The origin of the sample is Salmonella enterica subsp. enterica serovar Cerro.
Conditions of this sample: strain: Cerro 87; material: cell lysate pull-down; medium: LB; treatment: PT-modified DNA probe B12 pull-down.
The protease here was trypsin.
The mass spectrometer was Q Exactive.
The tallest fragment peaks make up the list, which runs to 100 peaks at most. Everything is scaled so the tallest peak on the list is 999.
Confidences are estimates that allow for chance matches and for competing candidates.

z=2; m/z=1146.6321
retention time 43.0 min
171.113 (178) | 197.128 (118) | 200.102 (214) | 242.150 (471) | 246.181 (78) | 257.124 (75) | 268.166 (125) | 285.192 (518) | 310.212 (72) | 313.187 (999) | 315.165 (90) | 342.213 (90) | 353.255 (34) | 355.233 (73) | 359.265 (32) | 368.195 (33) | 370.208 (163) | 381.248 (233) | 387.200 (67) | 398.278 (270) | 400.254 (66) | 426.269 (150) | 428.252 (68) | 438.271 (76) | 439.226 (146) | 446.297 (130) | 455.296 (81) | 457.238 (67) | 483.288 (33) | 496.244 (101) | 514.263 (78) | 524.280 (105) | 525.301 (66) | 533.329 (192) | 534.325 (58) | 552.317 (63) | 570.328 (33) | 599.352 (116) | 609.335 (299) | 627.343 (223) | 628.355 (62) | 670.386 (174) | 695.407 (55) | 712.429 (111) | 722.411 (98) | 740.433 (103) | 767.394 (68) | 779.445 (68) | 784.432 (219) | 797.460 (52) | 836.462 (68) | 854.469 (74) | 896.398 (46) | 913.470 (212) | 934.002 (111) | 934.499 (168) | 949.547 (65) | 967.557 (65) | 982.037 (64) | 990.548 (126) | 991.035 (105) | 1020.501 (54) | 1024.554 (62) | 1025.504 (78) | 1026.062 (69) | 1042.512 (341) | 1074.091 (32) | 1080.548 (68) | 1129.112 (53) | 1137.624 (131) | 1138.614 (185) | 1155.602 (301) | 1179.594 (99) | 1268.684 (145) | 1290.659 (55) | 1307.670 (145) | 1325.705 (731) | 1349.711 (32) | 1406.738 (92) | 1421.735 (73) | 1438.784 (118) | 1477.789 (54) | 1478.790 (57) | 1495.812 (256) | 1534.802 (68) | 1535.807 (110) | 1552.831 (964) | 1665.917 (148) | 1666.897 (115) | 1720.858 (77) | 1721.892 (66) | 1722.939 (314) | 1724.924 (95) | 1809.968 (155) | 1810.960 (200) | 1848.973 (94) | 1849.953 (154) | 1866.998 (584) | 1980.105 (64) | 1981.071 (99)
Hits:
1. IGAAIGSGIGGLGLIEENHSSLVK (confidence 99%)
Mods: none
Elemental formula: C100H170N28O33
Error: +0.5 ppm
Share of listed intensity explained: 73%
Bond coverage: 21 of 23
Order not fixed by the main ion series: I1-G2, V23-K24
Ions assigned: y2 (246.181), y3 (359.265), y4 (446.297), y5 (533.329), y6 (670.386), y7 (784.432), y8 (913.470), y9 (1042.512), y10 (1155.602), y11 (1268.684), y12 (1325.705), y13 (1438.784), y14 (1495.812), y15 (1552.831), y16 (1665.917), y17 (1722.939), y18 (1809.968), y19 (1866.998), y19++ (934.002), y20++ (990.548), y21++ (1026.062), b2 (171.113), b3 (242.150), b4 (313.187), b5 (426.269), b6 (483.288), b7 (570.328), b8 (627.343), b9 (740.433), b10 (797.460), b11 (854.469), b12 (967.557), y14-H2O (1477.789), y14-NH3 (1478.790), y15-NH3 (1535.807), y19-H2O (1848.973), y19-NH3 (1849.953), y20-NH3++ (982.037), b7-H2O (552.317), b8-H2O (609.335), b9-H2O (722.411), b10-H2O (779.445), b11-H2O (836.462), b12-H2O (949.547), a4 (285.192), a5 (398.278), a6 (455.296), a8 (599.352), precursor-H2O++ (1137.624), int GAA (200.102), int IGSG (315.165), y19++ isotope (934.499), y18 isotope (1810.960)